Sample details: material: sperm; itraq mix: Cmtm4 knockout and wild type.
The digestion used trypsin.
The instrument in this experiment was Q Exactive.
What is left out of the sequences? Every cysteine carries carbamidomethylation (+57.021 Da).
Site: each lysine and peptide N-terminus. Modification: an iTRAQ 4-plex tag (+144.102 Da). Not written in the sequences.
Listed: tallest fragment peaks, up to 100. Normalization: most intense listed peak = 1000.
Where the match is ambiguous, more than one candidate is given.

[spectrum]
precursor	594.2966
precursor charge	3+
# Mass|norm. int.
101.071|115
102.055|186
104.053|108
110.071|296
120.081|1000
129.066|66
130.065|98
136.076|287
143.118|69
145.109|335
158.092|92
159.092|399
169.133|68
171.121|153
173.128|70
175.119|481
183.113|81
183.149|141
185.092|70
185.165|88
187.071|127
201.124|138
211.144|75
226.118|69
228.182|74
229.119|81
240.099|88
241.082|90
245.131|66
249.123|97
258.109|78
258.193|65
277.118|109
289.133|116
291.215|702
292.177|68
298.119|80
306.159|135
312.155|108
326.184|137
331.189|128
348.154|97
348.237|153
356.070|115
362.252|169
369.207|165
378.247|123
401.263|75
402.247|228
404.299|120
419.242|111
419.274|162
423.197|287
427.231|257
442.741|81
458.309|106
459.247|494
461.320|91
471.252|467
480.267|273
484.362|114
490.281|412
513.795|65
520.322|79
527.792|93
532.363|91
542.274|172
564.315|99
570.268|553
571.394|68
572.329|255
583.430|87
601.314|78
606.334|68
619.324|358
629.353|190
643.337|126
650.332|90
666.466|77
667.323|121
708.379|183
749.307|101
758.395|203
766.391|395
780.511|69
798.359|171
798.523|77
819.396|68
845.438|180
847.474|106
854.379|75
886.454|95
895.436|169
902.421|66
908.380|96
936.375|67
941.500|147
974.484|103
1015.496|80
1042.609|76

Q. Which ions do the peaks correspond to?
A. 175.119 y1 +R; 306.159 y2 +M; 419.242 y3 +L; 490.281 y4 +A; 619.324 y5 +E; 766.391 y6 +F; 895.436 y7 +E; 331.189 b1 +W; 459.247 b2 +Q; 572.329 b3 +I; 629.353 b4 +G; 758.395 b5 +E; 886.454 b6 +Q; 1015.496 b7 +E; 158.092 y1-NH3; 289.133 y2-NH3; 601.314 y5-H2O; 348.154 int(FEA); 101.071 imm(Q); 102.055 imm(E); 104.053 imm(M); 120.081 imm(F); 159.092 imm(W); 145.109 cleaved tag

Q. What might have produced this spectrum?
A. WQIGEQEFEALMR (high, 99%)

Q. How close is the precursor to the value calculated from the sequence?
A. Using the theoretical m/z of 594.2985, one obtains an error of -3.2 ppm.

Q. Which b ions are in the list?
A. b1, b2, b3, b4, b5, b6 and b7.

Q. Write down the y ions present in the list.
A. y1, y2, y3, y4, y5, y6 and y7.